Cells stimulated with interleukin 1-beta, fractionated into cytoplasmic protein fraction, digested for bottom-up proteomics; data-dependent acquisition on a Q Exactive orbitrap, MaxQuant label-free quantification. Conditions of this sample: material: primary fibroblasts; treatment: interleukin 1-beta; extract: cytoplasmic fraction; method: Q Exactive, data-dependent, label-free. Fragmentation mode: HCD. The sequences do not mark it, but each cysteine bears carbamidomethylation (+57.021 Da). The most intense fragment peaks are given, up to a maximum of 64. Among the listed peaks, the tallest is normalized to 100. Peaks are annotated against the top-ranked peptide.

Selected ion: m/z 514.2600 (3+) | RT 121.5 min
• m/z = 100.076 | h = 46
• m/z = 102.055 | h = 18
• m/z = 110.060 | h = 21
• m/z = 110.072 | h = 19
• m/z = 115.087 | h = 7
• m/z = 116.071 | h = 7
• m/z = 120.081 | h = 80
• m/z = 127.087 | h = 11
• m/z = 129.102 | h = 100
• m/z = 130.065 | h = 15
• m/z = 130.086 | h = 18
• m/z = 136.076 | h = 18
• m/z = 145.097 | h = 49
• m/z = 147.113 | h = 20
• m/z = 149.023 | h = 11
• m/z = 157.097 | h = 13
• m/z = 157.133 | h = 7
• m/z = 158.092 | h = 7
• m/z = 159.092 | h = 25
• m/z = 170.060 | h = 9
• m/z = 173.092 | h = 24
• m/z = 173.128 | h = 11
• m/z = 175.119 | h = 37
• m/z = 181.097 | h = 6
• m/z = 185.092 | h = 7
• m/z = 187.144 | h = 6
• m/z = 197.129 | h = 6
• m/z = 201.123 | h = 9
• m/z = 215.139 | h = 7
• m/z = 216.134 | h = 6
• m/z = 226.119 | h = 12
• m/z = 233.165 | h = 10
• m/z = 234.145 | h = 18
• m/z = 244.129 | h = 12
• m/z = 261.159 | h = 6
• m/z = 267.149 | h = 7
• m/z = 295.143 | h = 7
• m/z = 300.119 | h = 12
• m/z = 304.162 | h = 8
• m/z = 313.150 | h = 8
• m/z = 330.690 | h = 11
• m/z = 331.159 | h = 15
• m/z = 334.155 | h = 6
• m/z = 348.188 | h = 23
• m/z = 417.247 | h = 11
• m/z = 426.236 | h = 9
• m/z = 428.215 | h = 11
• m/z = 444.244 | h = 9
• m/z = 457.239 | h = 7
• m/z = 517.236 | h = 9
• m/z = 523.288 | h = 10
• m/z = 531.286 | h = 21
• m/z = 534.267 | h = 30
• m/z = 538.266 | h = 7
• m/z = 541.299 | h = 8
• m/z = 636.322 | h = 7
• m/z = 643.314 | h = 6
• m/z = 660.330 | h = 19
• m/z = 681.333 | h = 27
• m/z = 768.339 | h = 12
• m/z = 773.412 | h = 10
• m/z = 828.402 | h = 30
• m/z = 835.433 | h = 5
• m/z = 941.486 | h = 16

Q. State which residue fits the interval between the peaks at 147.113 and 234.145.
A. With a residue mass of 87.032, serine (S) matches the gap of 87.032.

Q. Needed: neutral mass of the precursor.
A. Evaluating 3 × (m/z − 1.00728) gives 1539.758 Da.

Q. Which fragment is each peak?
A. 147.113: y1+ +K | 234.145: y2+ +S | 348.188: y3+ +N | 534.267: y4+ +W | 681.333: y5+ +F | 828.402: y6+ +F | 941.486: y7+ +L | 636.322: y10++ +SDK | 173.092: b2+ +AT | 129.102: y1-H2O+ | 130.086: y1-NH3+ | 216.134: y2-H2O+ | 331.159: y3-NH3+ | 517.236: y4-NH3+ | 145.097: a2+ | 300.119: internal-PSD | 428.215: internal-PSDK | 444.244: internal-SDKL | 541.299: internal-PSDKL | 120.081: imm. F | 159.092: imm. W

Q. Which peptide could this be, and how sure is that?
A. ATPSDKLFFWNSK
Confidence: 0.90
Next best: none found